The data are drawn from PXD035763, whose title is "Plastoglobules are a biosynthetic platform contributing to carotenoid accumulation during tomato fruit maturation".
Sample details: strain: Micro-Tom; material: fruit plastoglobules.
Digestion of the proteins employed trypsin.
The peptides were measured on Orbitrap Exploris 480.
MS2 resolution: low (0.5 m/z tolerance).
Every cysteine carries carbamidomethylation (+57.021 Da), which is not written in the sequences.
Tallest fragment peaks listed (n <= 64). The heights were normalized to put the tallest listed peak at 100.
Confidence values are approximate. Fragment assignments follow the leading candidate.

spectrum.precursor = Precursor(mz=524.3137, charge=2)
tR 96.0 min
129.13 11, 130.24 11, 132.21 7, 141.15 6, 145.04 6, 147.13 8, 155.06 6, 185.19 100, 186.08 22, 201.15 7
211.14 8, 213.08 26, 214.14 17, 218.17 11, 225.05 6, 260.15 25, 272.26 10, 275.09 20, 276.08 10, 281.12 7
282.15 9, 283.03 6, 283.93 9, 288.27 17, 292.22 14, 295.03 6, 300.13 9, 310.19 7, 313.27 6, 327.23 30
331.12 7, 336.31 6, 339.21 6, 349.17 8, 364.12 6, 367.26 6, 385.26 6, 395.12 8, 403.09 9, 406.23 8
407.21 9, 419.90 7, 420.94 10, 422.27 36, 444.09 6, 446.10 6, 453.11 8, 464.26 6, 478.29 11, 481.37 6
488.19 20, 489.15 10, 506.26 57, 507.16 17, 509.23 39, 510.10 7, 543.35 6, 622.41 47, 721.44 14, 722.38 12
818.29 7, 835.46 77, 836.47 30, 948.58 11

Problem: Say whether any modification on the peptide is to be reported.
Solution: No, none to report.

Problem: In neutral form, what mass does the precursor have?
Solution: 1046.613 Da, which is the difference m/z − 1.00728 multiplied by 2.

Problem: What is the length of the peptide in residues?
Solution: The peptide has 10 residues.

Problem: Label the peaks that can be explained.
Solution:
- 147.13: y1
- 218.17: y2
- 275.09: y3
- 422.27: y4
- 509.23: y5
- 622.41: y6
- 721.44: y7
- 835.46: y8
- 948.58: y9
- 213.08: b2
- 327.23: b3
- 129.13: y1-H2O
- 201.15: y2-NH3
- 310.19: b3-NH3
- 185.19: a2
- 510.10: y5 isotope
- 836.47: y8 isotope

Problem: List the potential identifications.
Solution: VINVLSFGAK
Est. probability: 99%
Also possible: n/a

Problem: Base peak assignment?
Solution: For m/z 185.19, the assignment is a2: the first 2 residues (VI), charge 1+, minus CO.